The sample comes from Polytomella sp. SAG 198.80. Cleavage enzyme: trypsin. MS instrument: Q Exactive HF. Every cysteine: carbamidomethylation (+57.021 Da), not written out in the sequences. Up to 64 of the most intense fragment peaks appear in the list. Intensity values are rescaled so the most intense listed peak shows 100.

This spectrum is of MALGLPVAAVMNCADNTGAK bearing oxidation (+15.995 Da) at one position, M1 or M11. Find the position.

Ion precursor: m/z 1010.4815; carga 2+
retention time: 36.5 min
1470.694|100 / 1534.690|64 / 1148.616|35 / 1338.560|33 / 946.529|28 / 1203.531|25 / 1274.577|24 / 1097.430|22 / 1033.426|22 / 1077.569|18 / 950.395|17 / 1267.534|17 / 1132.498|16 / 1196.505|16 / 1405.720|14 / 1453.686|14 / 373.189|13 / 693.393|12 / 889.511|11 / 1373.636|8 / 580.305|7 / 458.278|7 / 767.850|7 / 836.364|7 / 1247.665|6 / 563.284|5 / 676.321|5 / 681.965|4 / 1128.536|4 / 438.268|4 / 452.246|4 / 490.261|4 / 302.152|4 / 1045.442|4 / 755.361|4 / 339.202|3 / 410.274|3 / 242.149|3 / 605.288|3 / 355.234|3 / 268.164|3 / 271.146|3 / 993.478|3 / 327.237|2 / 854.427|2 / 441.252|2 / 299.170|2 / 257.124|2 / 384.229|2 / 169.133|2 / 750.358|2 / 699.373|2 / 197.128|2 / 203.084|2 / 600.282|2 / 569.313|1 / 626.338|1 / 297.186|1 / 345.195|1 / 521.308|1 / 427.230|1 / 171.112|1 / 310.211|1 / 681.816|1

Answer: M11 (MALGLPVAAVM[+15.9949]NCADNTGAK). The ion evidence from y10 at 1097.430, y13 at 1338.560 and y15 at 1534.690 matches a modified M11 and not a modification on M1.

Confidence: firm, 99%
Ions assigned: {"203.084": "b2", "242.149": "int ALG", "268.164": "int GLP", "310.211": "int LPV", "339.202": "int PVAA", "345.195": "a4", "355.234": "int ALGL", "373.189": "b4", "438.268": "int PVAAV", "490.261": "y5", "605.288": "y6", "676.321": "y7", "767.850": "y15(2+)", "950.395": "y9", "1033.426": "y10-64", "1097.430": "y10", "1132.498": "y11-64", "1196.505": "y11", "1203.531": "y12-64", "1267.534": "y12", "1274.577": "y13-64", "1338.560": "y13", "1373.636": "y14-64", "1470.694": "y15-64", "1534.690": "y15"}